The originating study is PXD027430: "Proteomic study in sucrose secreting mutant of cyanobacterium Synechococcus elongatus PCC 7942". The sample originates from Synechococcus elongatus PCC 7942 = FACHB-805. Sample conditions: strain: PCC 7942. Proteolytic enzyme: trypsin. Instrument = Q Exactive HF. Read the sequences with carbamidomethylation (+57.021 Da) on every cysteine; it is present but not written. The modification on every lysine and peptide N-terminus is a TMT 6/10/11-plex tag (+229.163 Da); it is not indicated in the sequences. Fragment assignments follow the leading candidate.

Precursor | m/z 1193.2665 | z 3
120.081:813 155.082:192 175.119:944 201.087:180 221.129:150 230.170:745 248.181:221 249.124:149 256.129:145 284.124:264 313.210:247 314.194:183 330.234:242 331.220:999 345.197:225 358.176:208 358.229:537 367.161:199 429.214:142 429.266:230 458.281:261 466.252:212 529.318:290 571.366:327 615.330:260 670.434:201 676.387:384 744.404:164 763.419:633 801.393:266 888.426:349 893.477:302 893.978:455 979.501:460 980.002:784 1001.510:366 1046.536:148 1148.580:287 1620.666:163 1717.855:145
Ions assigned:
- y1 +R, 175.119
- y2 +R, 331.220
- y16++, 893.477
- y18++ +GD, 979.501
- b1 +Q, 358.229
- b2 +A, 429.266
- b4 +GE, 615.330
- b6 +GE, 801.393
- b7 +S, 888.426
- b8 +I, 1001.510
- b9 +F, 1148.580
- y2-H2O, 313.210
- y2-NH3, 314.194
- a1, 330.234
- int(AE), 201.087
- immonium F, 120.081
- tag ion, 230.170
- y16++ isotope, 893.978
- y18++ isotope, 980.002
Candidate sequences:
1) QAGEGESIFGTVTNGDVAEAIQVATTQEVDRR | very likely
Modifications: only the fixed ones; Formula: C147[13C]4H246N43[15N]O56; Precursor error: -2.3 ppm; Matched intensity: 64%; Precursor neutral mass: 3576.778 Da